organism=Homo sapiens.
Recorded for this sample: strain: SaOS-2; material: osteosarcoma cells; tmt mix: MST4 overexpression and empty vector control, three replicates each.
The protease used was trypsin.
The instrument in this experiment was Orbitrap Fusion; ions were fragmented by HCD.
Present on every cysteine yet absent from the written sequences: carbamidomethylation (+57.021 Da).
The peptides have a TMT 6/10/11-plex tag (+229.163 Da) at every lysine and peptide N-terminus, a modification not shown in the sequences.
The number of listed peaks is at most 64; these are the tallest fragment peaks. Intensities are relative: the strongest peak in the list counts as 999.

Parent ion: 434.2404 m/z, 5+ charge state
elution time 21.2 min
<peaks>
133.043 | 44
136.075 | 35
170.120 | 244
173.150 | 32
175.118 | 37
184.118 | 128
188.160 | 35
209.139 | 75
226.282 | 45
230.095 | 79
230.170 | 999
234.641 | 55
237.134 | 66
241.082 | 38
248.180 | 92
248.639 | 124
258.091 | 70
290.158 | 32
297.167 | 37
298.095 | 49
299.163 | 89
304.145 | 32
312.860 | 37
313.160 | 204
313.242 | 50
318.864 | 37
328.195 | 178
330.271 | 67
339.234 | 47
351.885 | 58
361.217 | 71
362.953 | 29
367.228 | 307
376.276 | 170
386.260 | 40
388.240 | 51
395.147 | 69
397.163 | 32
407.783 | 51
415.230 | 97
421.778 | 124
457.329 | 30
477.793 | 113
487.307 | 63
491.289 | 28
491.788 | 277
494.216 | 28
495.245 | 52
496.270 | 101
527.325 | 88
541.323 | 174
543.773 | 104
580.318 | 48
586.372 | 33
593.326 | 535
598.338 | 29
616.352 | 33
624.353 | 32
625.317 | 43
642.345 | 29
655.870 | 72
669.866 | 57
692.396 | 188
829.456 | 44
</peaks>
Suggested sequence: HEEKVPCHVCGK
P(correct): 0.99
Modified residues: only the fixed ones
Mass error: +0.4 ppm
Bond coverage: 10 of 11
Peak labels:
- 133.043: immonium C(cam)
- 184.118: b1++
- 209.139: int. HV-CO
- 230.095: int. PC-CO
- 230.170: tag ion
- 237.134: int. HV
- 248.639: b2++
- 258.091: int. PC
- 297.167: y3++
- 298.095: int. CH
- 313.160: b3++
- 328.195: b4+++
- 339.234: a1
- 361.217: b5+++
- 367.228: b1
- 376.276: y1
- 395.147: int. PCH
- 397.163: int. CHV
- 415.230: y5++
- 457.329: int. KV
- 487.307: int. EK
- 491.788: b4++
- 494.216: int. VPCH
- 495.245: y6++
- 496.270: b2
- 541.323: b5++
- 543.773: y7++
- 586.372: int. EKV
- 593.326: y3
- 598.338: int. EEK-H2O
- 616.352: int. EEK
- 625.317: b3
- 669.866: b7++
- 692.396: y4
- 829.456: y5